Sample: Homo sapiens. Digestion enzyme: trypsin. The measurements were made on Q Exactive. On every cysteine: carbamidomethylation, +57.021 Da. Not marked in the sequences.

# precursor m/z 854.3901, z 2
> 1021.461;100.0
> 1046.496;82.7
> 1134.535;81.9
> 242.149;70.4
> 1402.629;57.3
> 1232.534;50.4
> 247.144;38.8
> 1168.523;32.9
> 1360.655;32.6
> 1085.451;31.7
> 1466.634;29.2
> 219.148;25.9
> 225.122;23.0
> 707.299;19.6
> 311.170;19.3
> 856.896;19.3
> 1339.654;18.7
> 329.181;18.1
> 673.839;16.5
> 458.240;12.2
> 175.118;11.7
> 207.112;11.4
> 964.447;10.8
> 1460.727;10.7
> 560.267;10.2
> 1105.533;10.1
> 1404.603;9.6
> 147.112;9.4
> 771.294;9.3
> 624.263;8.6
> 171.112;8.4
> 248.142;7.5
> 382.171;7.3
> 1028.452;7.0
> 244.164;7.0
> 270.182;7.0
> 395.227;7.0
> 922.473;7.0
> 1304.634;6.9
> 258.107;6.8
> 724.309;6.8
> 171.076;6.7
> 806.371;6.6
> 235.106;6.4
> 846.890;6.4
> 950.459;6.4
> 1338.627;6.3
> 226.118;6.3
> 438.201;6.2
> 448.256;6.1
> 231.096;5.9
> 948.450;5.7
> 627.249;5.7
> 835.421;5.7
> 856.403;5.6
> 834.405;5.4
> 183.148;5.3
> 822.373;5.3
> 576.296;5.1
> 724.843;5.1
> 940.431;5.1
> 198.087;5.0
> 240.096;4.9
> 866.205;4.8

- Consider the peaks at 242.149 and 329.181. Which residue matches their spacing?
  The interval measures 87.032 and matches serine (S), residue mass 87.032.

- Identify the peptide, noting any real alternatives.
  LQSFFGGTVM(+15.99)GESGM(+15.99)K [confident]

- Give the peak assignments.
  147.11	y1
225.12	b2-NH3
242.15	b2
311.17	b3-H2O
329.18	b3
438.20	y4
458.24	b4-H2O
560.27	y6-CH4SO
624.26	y6
707.30	y7-CH4SO
771.29	y7
806.37	y8-CH4SO
1021.46	y11-CH4SO
1028.45	y10
1085.45	y11
1168.52	y12-CH4SO
1232.53	y12
1402.63	y14-CH4SO
1466.63	y14